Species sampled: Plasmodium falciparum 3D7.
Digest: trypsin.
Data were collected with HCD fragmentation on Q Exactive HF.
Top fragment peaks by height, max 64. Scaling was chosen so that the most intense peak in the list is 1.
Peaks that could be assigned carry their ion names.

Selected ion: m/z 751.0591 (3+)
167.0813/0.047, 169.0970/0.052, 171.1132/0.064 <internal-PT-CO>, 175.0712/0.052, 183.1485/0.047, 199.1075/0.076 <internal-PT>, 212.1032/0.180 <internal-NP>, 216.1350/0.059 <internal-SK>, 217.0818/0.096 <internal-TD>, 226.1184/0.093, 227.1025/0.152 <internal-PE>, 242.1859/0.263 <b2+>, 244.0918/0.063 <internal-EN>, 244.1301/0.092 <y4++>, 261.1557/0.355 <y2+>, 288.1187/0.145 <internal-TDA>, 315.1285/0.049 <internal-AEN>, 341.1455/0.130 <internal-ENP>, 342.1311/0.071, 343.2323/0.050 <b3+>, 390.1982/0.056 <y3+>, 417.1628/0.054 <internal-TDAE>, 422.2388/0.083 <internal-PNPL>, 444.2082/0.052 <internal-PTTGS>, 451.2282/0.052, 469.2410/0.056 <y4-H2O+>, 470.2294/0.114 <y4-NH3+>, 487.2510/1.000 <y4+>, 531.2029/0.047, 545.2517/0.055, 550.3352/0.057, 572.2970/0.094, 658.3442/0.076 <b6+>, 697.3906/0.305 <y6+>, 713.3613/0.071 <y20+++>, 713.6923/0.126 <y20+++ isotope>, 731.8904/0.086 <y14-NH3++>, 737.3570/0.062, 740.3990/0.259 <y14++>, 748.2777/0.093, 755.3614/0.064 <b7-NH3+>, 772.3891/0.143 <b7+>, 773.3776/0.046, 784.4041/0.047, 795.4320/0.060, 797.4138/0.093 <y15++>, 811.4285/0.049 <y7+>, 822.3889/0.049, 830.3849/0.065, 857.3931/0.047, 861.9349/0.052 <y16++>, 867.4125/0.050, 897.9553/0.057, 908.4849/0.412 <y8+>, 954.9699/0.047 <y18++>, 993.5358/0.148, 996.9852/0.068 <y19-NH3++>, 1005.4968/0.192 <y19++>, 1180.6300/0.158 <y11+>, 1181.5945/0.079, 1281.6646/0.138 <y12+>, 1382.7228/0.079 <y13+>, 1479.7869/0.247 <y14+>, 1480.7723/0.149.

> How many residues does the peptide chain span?
Residues: 21.

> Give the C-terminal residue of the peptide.
K = lysine.

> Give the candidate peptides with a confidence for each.
IKTDAENPTTGSKPNPLPENK [99%]